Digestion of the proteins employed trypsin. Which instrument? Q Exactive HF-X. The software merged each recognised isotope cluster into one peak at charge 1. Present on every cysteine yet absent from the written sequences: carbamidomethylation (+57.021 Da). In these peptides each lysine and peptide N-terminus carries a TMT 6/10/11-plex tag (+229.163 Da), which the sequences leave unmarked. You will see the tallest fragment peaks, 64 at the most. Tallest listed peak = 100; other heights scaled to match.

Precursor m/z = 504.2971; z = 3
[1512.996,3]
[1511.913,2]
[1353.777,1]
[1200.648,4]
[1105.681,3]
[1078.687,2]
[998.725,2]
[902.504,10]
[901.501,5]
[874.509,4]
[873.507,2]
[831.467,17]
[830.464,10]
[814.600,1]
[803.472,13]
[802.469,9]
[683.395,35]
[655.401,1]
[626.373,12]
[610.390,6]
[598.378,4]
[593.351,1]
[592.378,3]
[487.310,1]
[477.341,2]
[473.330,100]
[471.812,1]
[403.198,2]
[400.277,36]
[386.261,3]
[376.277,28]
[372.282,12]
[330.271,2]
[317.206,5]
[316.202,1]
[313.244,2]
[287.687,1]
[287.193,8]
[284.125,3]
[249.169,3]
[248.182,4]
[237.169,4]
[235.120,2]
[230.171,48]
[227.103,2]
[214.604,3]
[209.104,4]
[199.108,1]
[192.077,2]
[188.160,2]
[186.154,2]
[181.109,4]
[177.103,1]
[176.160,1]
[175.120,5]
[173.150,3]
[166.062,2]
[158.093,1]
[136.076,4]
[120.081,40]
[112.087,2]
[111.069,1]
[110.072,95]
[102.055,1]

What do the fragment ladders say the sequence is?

The precursor at m/z 504.2971, charge 3+, has a neutral mass of 1509.869 Da.

y ions: C-terminus first, starting mass water plus a proton (19.018):
y1 376.277: +357.259 = K(+229.16)
y2 473.330: +97.053 = P
y3 610.390: +137.060 = H
Final y -> MH+: 900.49 = an unread stretch

b ladder from the N-terminus, baseline proton = 1.007:
b1 287.193: +286.186 = G with the terminal +229.16
b2 400.277: +113.084 = L/I
b4 626.373: +226.096 = possibly E + P
b5 683.395: +57.022 = G
b6 830.464: +147.069 = F
b7 901.501: +71.037 = A
What is left from the last b ion to MH+ less water: 591.37 = an unread stretch

These steps get as far as GL(226.096 Da)GFAHPK, leaving the gaps open. Any L could be I.

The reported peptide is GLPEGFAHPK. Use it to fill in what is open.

The gap of 226.096 is PE, calculated 226.095.
The peptide's calculated mass is 1509.871 Da.

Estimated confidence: 0.99
Peak identities: y1 376.28, y2 473.33, y2++ 237.17, y3 610.39, b1 287.19, b2 400.28, b4 626.37, b5 683.40, b6 830.46, b7 901.50, y3-H2O 592.38, a2 372.28, a4 598.38, a5 655.40, a6 802.47, a7 873.51, int. AH-CO 181.11, int. PE-CO 199.11, int. AH 209.10, int. PE 227.10, int. HP 235.12, int. PEG 284.13, Imm-E 102.06, Imm-H 110.07, Imm-F 120.08, tag ion 230.17